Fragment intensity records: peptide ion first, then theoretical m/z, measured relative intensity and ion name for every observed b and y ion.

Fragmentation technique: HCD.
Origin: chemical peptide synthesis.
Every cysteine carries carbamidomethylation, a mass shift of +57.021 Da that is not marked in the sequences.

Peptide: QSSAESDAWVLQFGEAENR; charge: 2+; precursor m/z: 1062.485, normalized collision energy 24
```
175.119 (rel. int. 4) (y1)
216.098 (rel. int. 6) (b2)
289.162 (rel. int. 7) (y2)
303.130 (rel. int. 2) (b3)
374.167 (rel. int. 3) (b4)
418.204 (rel. int. 7) (y3)
489.242 (rel. int. 15) (y4)
503.210 (rel. int. 6) (b5)
590.242 (rel. int. 2) (b6)
618.284 (rel. int. 4) (y5)
675.306 (rel. int. 30) (y6)
705.269 (rel. int. 5) (b7)
776.306 (rel. int. 9) (b8)
822.374 (rel. int. 40) (y7)
875.905 (rel. int. 1) (y15^2)
950.433 (rel. int. 36) (y8)
954.940 (rel. int. 2) (y17^2)
962.385 (rel. int. 8) (b9)
1061.453 (rel. int. 14) (b10)
1063.517 (rel. int. 100) (y9)
1162.585 (rel. int. 36) (y10)
1174.537 (rel. int. 8) (b11)
1302.596 (rel. int. 4) (b12)
1348.664 (rel. int. 22) (y11)
1419.702 (rel. int. 12) (y12)
1449.664 (rel. int. 4) (b13)
1506.686 (rel. int. 1) (b14)
1534.729 (rel. int. 6) (y13)
1621.760 (rel. int. 13) (y14)
1635.729 (rel. int. 1) (b15)
1750.803 (rel. int. 4) (y15)
1821.840 (rel. int. 2) (y16)
1908.872 (rel. int. 2) (y17)
```

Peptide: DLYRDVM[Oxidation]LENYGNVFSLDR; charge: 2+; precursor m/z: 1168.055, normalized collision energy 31
```
175.119 (rel. int. 100) (y1)
229.118 (rel. int. 3) (b2)
290.146 (rel. int. 3) (y2)
403.230 (rel. int. 5) (y3)
490.262 (rel. int. 7) (y4)
548.283 (rel. int. 11) (b4)
637.330 (rel. int. 10) (y5)
663.310 (rel. int. 24) (b5)
736.399 (rel. int. 6) (y6)
762.378 (rel. int. 5) (b6)
849.893 (rel. int. 2) (b14^2)
907.463 (rel. int. 7) (y8)
909.413 (rel. int. 2) (b7)
1022.498 (rel. int. 6) (b8)
1070.526 (rel. int. 12) (y9)
1110.541 (rel. int. 26) (y18^2)
1151.540 (rel. int. 10) (b9)
1184.569 (rel. int. 19) (y10)
1313.612 (rel. int. 6) (y11)
1426.696 (rel. int. 6) (y12)
```

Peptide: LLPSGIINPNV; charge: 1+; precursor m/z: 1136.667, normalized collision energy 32
```
227.175 (rel. int. 7) (b2)
232.129 (rel. int. 12) (y2)
329.182 (rel. int. 91) (y3)
443.225 (rel. int. 48) (y4)
468.282 (rel. int. 100) (b5)
581.366 (rel. int. 79) (b6)
694.450 (rel. int. 28) (b7)
808.493 (rel. int. 23) (b8)
910.499 (rel. int. 54) (y9)
```

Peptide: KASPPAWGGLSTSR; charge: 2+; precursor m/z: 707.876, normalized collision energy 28
```
175.119 (rel. int. 2) (y1)
200.139 (rel. int. 6) (b2)
287.171 (rel. int. 9) (b3)
384.224 (rel. int. 2) (b4)
450.231 (rel. int. 2) (y4)
516.267 (rel. int. 8) (y10^2)
552.314 (rel. int. 2) (b6)
564.793 (rel. int. 100) (y11^2)
608.309 (rel. int. 15) (y12^2)
620.336 (rel. int. 2) (y6)
643.828 (rel. int. 1) (y13^2)
677.358 (rel. int. 13) (y7)
738.393 (rel. int. 4) (b7)
863.437 (rel. int. 10) (y8)
934.474 (rel. int. 4) (y9)
1031.527 (rel. int. 23) (y10)
1128.580 (rel. int. 26) (y11)
1215.612 (rel. int. 14) (y12)
1286.649 (rel. int. 11) (y13)
```